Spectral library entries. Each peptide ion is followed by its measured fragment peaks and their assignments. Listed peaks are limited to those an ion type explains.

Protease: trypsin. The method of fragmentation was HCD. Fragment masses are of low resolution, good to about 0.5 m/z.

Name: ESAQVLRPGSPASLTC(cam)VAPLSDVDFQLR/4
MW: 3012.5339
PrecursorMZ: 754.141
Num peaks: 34
199.01 8 b2-18
216.97 8 b2
389.15 10 y6^2
398.10 21 b4-18 or y3-18
416.12 17 b4 or y3
497.18 13 b5-18
563.26 40 y4
641.22 8 b13^2
660.18 10 y5-18
678.28 26 y5
688.35 10 b14-18^2
748.40 17 b15^2
766.31 22 b7-18
777.33 28 y6
778.39 16 y6+i
784.30 25 b7
818.85 8 b16-18^2
892.42 19 y7
893.31 8 y7+i
962.47 9 y8-17 or y27^3
979.43 63 y8
980.43 32 y8+i
997.45 7 a10
1007.41 16 b10-18
1008.50 10 b10-18+i
1025.43 16 b10
1026.25 9 b10+i
1092.48 15 y9
1094.56 10 a11
1172.47 8 y10-17
1189.53 100 y10
1190.53 78 y10+i
1260.54 22 y11
1359.71 7 y12
Reliability: confident

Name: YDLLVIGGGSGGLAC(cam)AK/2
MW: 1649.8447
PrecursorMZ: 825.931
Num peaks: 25
147.07 7 y1
201.12 8 y2-17
218.08 7 y2
251.09 12 a2
279.04 49 b2
378.12 54 y3
392.09 98 b3
393.15 12 b3+i
449.16 38 y4
468.18 11 y11^2
477.28 15 a4
505.15 25 b4
562.22 8 y5
604.27 9 b5
619.31 8 y6
676.24 20 y7
763.33 12 y8
820.35 12 y9
877.39 24 y10
934.37 100 y11
935.43 31 y11+i
1047.46 89 y12
1048.46 29 y12+i
1146.53 34 y13
1147.52 10 y13+i
Reliability: confident